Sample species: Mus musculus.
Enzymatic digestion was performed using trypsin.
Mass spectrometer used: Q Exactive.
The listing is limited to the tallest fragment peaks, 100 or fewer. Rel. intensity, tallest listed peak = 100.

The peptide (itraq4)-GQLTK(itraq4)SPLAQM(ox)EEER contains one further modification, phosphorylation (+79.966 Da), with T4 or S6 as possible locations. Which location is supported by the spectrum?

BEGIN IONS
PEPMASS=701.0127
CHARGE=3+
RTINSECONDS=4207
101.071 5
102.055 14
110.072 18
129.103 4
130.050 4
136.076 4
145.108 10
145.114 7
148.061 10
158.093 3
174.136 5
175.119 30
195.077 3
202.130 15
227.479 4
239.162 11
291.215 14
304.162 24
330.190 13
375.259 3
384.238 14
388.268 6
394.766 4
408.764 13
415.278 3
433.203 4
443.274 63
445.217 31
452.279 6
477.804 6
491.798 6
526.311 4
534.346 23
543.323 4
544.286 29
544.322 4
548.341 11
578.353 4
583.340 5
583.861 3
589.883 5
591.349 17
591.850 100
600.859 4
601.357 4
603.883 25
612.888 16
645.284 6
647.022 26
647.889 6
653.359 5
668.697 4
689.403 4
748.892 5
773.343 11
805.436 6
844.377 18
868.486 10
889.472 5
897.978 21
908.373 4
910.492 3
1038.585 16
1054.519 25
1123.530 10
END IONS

The site is S6, that is, (itraq4)-GQLTK(itraq4)S(ph)PLAQM(ox)EEER. S6 accounts for b(5)^2 at 408.764 and b(4) at 544.322, which T4 cannot do.

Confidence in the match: 99%
Fragment matches:
- 101.071: imm(Q)
- 102.055: imm(E)
- 145.108: tag ion
- 158.093: y(1)-NH3
- 174.136: a(1)
- 175.119: y(1)
- 202.130: b(1)
- 304.162: y(2)
- 330.190: b(2)
- 408.764: b(5)^2
- 415.278: a(3)
- 433.203: y(3)
- 443.274: b(3)
- 491.798: b(7)-H3PO4^2
- 526.311: b(4)-H2O
- 544.322: b(4)
- 548.341: b(8)-H3PO4^2
- 583.861: b(9)-H3PO4^2
- 645.284: y(5)-CH4SO
- 647.889: b(10)-H3PO4^2
- 773.343: y(6)-CH4SO
- 844.377: y(7)-CH4SO
- 908.373: y(7)
- 1054.519: y(9)-CH4SO